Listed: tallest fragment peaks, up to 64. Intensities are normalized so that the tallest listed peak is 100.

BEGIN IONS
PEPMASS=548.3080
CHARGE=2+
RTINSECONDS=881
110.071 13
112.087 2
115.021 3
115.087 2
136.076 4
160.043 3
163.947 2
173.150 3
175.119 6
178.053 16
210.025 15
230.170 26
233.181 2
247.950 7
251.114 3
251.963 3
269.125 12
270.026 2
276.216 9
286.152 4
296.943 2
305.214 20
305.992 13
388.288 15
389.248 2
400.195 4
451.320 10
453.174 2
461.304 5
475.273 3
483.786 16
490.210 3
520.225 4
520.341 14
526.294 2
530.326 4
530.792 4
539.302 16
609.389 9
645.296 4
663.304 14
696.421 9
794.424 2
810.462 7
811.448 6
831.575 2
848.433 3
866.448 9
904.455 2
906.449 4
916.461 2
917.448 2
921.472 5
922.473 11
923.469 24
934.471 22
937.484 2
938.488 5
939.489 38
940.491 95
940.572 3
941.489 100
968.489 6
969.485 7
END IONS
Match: ERNSGTK[+304.2071] (medium, 70%) / other (very low, 30%)
Observed mass: 1094.601 Da
Assignments: 451.320 = y1; 609.389 = y3; 696.421 = y4; 810.462 = y5; 483.786 = y6^2; 286.152 = b2; 400.195 = b3; 645.296 = b6; 475.273 = y6-NH3^2; 269.125 = b2-NH3; 539.302 = precursor-H2O^2; 112.087 = immonium R-NH3; 305.214 = whole tag

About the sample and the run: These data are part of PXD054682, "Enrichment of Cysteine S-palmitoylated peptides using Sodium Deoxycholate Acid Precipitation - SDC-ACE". The study covers Acyrthosiphon pisum and Mus musculus. Sample details: material: tissue membrane protein fraction (pooled TMT mix of six tissues); tmt channels: kidney, heart, brain, liver, brown adipose tissue, white adipose tissue (2 replicates each), tissue mixture; extract: SDC-ACE enriched de-palmitoylated peptides; method: TMTpro labelling, high pH RP fractionation, Orbitrap Exploris 480, HCD; fraction: high pH fraction 04. The proteins were cleaved with trypsin. MS/MS fragmentation: HCD.